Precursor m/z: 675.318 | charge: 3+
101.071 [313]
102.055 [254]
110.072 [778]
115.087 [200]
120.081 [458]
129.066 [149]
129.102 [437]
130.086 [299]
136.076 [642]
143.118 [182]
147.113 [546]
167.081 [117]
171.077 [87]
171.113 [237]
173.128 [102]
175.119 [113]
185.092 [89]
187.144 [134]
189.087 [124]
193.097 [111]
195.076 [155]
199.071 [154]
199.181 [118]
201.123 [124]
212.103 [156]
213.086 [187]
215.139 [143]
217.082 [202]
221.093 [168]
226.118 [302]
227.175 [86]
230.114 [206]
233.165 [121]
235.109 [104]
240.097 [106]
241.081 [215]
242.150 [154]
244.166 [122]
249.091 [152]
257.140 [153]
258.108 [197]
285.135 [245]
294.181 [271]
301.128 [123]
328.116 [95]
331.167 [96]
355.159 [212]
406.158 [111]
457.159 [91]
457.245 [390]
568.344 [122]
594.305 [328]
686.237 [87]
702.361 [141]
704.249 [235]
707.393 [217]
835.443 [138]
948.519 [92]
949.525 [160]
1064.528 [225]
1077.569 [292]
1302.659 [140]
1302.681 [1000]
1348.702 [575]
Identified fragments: 147.11: y1 +K | 294.18: y2 +F | 457.25: y3 +Y | 594.31: y4 +H | 707.39: y5 +L | 835.44: y6 +Q | 948.52: y7 +L | 1077.57: y8 +E | 1302.68: y10 +PQ | 702.36: y11^2 +T | 258.11: b2 +QE | 129.10: y1-H2O | 130.09: y1-NH3 | 240.10: b2-H2O | 241.08: b2-NH3 | 328.12: b3-NH3 | 457.16: b4-NH3 | 704.25: b6-H2O | 101.07: a1 | 230.11: a2 | 189.09: internal-ES-CO | 199.07: internal-ES-H2O | 217.08: internal-ES | 221.09: internal-M(+15.99)T-CO | 226.12: internal-PQ | 242.15: internal-LQ | 249.09: internal-M(+15.99)T | 301.13: internal-HY | 355.16: internal-PQE | 102.06: imm. E | 110.07: imm. H | 120.08: imm. F | 136.08: imm. Y
Rank 1: QESEM(+15.99)TPQELQLHYFK, 0.99
PTMs: oxidation on M5 | Monoisotopic mass: 2022.9357 Da | Matched intensity: 66% | Bonds covered: 11 of 15 | Taxon: Danio rerio | Order not shown by the fragments: Q1-E2, S3-M5, P7-Q8

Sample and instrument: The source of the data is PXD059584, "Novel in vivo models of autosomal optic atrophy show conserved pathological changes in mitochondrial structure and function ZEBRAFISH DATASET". In terms of species, the sample is from Danio rerio. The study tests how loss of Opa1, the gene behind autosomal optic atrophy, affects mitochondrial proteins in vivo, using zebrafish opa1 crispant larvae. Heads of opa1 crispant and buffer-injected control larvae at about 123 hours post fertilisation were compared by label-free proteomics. Conditions of this sample: material: larval heads. The peptides come from proteins digested with trypsin. The data come from Q Exactive. Multiply charged fragments may be listed at their singly charged m/z, since the data were charge-deconvoluted.